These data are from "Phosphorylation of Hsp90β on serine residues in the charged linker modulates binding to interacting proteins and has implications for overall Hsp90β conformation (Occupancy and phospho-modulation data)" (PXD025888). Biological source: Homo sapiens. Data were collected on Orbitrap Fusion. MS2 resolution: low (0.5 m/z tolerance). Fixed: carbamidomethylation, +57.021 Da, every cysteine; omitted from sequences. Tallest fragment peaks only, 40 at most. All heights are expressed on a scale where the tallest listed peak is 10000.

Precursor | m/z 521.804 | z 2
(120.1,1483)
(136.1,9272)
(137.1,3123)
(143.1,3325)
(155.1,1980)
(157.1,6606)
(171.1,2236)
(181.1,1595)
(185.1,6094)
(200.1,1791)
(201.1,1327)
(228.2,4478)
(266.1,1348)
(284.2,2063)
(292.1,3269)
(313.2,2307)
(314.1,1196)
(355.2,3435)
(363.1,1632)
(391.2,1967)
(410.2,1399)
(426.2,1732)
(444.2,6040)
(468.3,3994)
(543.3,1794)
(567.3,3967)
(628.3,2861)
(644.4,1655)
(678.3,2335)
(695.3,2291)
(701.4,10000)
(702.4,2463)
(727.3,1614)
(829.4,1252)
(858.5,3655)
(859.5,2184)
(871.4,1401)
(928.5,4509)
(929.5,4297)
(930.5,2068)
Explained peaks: y1 = 155.1; y2 = 284.2; y3 = 355.2; y4 = 468.3; y5 = 567.3; y6 = 695.3; y7 = 858.5; y8 = 929.5; b2 = 185.1; y2-H2O = 266.1; y6-NH3 = 678.3; b8-NH3 = 871.4; a2 = 157.1; Imm-Y = 136.1; y7 iso1 = 859.5; y8 iso1 = 930.5
Best hit: LAYQVLAEK(+8.01) 0.99
Molecular formula: C42[13C]6H79N9[15N]2O14; Matched intensity: 47%; Bond coverage: 8 of 8; From protein: Condensin complex subunit 3 (NCAPG, Q9BPX3); Protein positions: 227-235; Taxon: Homo sapiens